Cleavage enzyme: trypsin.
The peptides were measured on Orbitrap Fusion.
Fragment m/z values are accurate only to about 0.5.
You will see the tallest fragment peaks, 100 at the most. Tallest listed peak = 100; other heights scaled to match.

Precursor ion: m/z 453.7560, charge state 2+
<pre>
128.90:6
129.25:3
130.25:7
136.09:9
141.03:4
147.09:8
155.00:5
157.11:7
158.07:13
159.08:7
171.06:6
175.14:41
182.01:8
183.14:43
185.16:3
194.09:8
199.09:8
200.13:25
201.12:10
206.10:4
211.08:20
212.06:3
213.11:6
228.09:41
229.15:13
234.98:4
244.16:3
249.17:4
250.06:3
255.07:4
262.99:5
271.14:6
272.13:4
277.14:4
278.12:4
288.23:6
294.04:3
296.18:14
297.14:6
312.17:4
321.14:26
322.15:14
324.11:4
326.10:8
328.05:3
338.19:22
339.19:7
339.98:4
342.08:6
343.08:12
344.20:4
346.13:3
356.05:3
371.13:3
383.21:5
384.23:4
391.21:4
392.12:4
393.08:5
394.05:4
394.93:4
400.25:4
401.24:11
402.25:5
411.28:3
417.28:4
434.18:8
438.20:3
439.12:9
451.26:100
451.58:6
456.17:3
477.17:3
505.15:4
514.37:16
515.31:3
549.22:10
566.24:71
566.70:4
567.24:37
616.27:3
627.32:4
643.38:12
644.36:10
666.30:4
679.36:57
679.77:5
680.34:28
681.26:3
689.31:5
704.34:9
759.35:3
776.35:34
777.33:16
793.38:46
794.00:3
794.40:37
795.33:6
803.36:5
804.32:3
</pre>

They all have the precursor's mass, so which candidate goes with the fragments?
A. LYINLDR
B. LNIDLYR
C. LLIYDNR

It's B: LNIDLYR. The number of matched b and y ions is 3 for A, 9 for B and 5 for C.

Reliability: 99%
Explained peaks:
ion	m/z
imm. Y	136.09
y1-18	157.11
y1-17	158.07
y1	175.14
a2	200.13
b2-17	211.08
b2	228.09
y2-17	321.14
b3-17	324.11
y2	338.19
y3-17	434.18
b4-18	438.20
b4-17	439.12
y3	451.26
b4	456.17
y4-17	549.22
y4	566.24
y5	679.36
a6	704.34
y6-17	776.35
y6-17 13C	777.33
y6	793.38